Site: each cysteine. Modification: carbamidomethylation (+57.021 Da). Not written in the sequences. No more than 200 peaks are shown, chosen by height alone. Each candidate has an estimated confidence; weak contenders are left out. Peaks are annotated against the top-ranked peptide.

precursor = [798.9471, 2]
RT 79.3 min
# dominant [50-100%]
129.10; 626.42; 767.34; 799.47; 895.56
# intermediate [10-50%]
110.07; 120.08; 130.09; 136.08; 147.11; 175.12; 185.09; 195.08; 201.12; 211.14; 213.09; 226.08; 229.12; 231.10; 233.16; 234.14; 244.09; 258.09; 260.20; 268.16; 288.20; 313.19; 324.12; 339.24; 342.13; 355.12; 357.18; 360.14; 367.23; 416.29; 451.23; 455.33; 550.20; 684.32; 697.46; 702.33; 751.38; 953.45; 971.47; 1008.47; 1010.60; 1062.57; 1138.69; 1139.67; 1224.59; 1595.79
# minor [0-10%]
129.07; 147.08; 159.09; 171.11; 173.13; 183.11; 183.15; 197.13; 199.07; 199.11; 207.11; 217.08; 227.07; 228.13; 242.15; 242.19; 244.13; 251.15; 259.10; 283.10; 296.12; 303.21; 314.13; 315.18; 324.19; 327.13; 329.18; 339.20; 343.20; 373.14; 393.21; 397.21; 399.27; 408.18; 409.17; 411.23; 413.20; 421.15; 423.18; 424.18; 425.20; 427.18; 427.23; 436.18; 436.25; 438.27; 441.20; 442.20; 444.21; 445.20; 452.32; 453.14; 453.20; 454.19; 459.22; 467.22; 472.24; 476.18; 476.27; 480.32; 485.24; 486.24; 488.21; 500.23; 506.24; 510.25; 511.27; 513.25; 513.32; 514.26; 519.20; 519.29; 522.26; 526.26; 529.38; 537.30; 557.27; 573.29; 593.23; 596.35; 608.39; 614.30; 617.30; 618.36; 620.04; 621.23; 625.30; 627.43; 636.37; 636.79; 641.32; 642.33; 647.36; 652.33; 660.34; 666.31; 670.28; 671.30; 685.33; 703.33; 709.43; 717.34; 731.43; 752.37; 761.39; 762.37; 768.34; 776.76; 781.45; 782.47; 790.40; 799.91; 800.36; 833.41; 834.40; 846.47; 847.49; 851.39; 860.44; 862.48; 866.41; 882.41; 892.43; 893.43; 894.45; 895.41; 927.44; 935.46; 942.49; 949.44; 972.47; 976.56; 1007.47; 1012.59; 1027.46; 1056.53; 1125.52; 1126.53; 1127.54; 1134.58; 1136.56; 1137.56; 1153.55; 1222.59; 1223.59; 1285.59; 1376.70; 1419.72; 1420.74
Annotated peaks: y1 +K (147.11); y2 +L (260.20); y4 +GV (416.29); y6 +PL (626.42); y7 +A (697.46); y9 +PT (895.56); y11 +KD (1138.69); b2 +ET (231.10); b3 +E (360.14); b6 +VKD (702.33); b9 +PTA (971.47); y1-H2O (129.10); y1-NH3 (130.09); y2-H2O (242.19); b2-H2O (213.09); b3-H2O (342.13); b4-H2O (441.20); b6-H2O (684.32); b9-H2O (953.45); b10-NH3++ (526.26); b13-H2O++ (660.34); int(PLG) (268.16); int(DPT-H2O) (296.12); int(DPT) (314.13); int(APLG) (339.20); int(VKD) (343.20); int(PLGV) (367.23); int(EVKD) (472.24); int(PLGVL) (480.32); int(PTAPLG) (537.30); y6 isotope (627.43); b6-H2O isotope (685.33); b6 isotope (703.33); b9 isotope (972.47)
Interpretation: ETEVKDPTAPLGVLK
Confidence in the match: firm
PTMs: none
Molecular formula: C71H121N17O24
Calculated mass: 1595.8770 Da
Matched intensity: 36%
Bond coverage: 9 of 14
Protein: Putative sorting and assembly machinery (Sam50) protein (A0A3Q0KSI1)
Residues: 204-218
Observed mass: 1595.880 Da
Order not fixed by the main ion series: E1-T2, K5-D6, P7-T8, P10-L11, G12-V13

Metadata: The sample derives from Schistosoma mansoni. Sample details: material: male head; time: adult, 45 days after mouse infection; sex: male. Digestion protease: trypsin.